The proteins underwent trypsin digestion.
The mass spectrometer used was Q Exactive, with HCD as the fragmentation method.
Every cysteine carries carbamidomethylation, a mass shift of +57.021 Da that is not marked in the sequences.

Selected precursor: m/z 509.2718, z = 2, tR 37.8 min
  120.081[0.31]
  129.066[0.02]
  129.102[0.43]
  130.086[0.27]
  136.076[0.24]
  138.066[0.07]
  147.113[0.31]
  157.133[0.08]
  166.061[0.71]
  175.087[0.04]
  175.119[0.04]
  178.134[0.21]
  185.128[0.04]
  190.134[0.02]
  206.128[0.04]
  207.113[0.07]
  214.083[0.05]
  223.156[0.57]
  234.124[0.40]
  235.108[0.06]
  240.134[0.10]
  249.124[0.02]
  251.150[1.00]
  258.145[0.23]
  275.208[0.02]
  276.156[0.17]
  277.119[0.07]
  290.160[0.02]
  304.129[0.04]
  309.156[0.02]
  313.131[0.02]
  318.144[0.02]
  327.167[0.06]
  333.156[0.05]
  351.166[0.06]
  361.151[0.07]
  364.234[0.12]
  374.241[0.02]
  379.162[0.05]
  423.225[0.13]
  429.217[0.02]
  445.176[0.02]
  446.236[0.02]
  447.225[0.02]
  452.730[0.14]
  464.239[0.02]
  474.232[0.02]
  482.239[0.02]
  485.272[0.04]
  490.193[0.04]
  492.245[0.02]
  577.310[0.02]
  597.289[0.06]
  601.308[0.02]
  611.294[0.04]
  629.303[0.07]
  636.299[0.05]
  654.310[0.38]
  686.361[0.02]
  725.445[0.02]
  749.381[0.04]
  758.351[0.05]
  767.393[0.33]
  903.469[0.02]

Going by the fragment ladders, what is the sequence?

Taking the precursor at m/z 509.2718 with its charge of 2+, we get a neutral mass of 1016.529 Da.

With water plus a proton (19.018) as the starting point, the y ladder from the C-terminus reads:
y1 147.113: +128.095 = K
y2 276.156: +129.043 = E
y3 423.225: +147.069 = F
y5 597.289: +174.064 = a mass that would fit S + S
y6 654.310: +57.021 = G
y7 767.393: +113.083 = L/I
Subtract the last y ion from the whole peptide (MH+): 250.14 = possibly H + L/I

b ions, from the N-terminus, starting at a proton (1.007):
b2 251.150: +250.143 = possibly H + L/I
b3 364.234: +113.084 = L/I

Putting the steps together: [250.143 Da]LG[174.064 Da]FEK. This is not a full sequence. I and L are not distinguished.

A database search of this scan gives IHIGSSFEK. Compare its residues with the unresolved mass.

- IH: calculated 250.143, observed 250.143
- SS: calculated 174.064, observed 174.064
The whole peptide comes to 1016.529 Da, against 1016.529 measured.

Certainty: 99%
Peak labels: Imm-F 120.081; y1-H2O 129.102; y1-NH3 130.086; y1 147.113; int(SF-CO) 207.113; a2 223.156; int(SF) 235.108; int(FE-CO) 249.124; b2 251.150; y2-H2O 258.145; y2 276.156; int(FE) 277.119; b3 364.234; int(GSSF) 379.162; y3 423.225; y8^2+ 452.730; y4-H2O 492.245; b6-H2O 577.310; y5 597.289; y6-H2O 636.299; y6 654.310; y7-H2O 749.381; y7 767.393